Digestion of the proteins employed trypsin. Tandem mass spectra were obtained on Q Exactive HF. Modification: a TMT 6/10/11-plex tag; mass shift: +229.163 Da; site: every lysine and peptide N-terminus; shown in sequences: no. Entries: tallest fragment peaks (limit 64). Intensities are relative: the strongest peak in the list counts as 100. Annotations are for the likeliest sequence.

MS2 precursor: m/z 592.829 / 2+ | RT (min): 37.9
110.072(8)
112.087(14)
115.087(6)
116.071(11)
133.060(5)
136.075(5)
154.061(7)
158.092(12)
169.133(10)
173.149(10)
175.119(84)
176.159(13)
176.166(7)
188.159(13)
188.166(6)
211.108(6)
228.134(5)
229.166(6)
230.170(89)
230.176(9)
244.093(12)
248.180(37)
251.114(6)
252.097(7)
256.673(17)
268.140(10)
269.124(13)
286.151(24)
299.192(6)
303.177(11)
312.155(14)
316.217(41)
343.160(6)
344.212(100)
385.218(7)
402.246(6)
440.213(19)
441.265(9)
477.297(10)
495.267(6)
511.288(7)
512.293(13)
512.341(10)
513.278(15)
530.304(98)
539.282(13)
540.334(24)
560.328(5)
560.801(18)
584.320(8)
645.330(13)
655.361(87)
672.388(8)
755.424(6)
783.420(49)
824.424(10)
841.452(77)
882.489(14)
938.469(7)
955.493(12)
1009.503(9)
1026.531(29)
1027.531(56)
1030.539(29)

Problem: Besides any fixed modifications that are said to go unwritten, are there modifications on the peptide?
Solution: None.

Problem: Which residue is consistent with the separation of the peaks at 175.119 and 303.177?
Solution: Gap: 128.058 | Match: glutamine (Q) | Residue mass: 128.059

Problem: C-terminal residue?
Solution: That is arginine (R).

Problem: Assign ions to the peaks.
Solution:
175.119 → y1
303.177 → y2
402.246 → y3
530.304 → y4
645.330 → y5
841.452 → y7
344.212 → b1
441.265 → b2
540.334 → b3
655.361 → b4
783.420 → b5
882.489 → b6
158.092 → y1-17
286.151 → y2-17
385.218 → y3-17
512.293 → y4-18
513.278 → y4-17
824.424 → y7-17
316.217 → a1
512.341 → a3
755.424 → a5
584.320 → precursor-17(2+)
228.134 → int. QV
244.093 → int. DQ
312.155 → int. PVD
343.160 → int. VDQ
440.213 → int. PVDQ
539.282 → int. PVDQV
112.087 → immonium R-17
230.170 → cleaved tag

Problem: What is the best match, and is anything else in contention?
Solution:
* NPVDQVQR [99%]